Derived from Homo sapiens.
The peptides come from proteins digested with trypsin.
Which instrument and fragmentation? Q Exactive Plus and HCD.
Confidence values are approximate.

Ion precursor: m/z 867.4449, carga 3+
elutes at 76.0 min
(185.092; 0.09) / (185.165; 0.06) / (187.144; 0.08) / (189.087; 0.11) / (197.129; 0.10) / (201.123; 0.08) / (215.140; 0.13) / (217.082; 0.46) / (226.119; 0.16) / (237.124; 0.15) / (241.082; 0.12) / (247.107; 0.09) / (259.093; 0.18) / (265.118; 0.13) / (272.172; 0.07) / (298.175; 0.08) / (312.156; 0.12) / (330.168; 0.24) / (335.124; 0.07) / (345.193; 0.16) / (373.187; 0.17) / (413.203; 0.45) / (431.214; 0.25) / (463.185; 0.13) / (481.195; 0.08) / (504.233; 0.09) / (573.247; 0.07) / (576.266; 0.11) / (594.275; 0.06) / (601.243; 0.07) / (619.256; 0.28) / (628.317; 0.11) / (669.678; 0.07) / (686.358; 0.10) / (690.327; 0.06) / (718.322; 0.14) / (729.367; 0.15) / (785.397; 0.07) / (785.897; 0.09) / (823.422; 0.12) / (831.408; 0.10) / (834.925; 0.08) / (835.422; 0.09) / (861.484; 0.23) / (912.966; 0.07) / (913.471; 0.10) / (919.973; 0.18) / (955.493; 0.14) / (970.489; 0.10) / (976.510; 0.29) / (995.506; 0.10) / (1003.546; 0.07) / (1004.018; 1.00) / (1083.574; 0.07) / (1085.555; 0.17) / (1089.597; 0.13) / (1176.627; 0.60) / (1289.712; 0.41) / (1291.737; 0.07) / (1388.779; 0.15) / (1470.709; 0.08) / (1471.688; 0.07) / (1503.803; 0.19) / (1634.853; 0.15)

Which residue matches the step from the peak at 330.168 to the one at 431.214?
The separation is 101.046, consistent with threonine (T) at residue mass 101.048.

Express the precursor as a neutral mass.
A neutral mass of 2599.313 Da follows from (m/z − 1.00728) × 3.

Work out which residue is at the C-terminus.
R = arginine.

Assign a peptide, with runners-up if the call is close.
TDITYPAGFMDVISIDK(+4)TGENFR(+6)
Match confidence: good, 90%
Competing matches: -

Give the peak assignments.
y(5) (628.317); y(6) (729.367); y(7) (861.484); y(8) (976.510); y(9) (1089.597); y(10) (1176.627); y(11) (1289.712); y(12) (1388.779); y(13) (1503.803); y(14) (1634.853); y(16)(2+) (919.973); y(17)(2+) (955.493); y(18)(2+) (1004.018); y(19)(2+) (1085.555); b(2) (217.082); b(3) (330.168); b(4) (431.214); b(5) (594.275); y(18)-17(2+) (995.506); b(3)-18 (312.156); b(4)-18 (413.203); b(5)-18 (576.266); a(2) (189.087); internal IT-28 (187.144); internal IT-18 (197.129); internal IS (201.123); internal IT (215.140); internal PAG (226.119); internal TY-28 (237.124); internal TY-18 (247.107); internal TY (265.118); internal PAGF (373.187); internal PAGFMD (619.256)

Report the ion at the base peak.
m/z 1004.018 is assigned as y(18)(2+), that is, the last 18 residues (PAGFMDVISIDKTGENFR), charge 2+.

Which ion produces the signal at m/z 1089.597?
m/z 1089.597 is identified as y(9), representing the last 9 residues (IDKTGENFR), charge 1+.

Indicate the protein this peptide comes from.
Small ribosomal subunit protein eS4, X isoform (RPS4X, P62701), residues 78 to 100.

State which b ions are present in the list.
b2, b3, b4 and b5.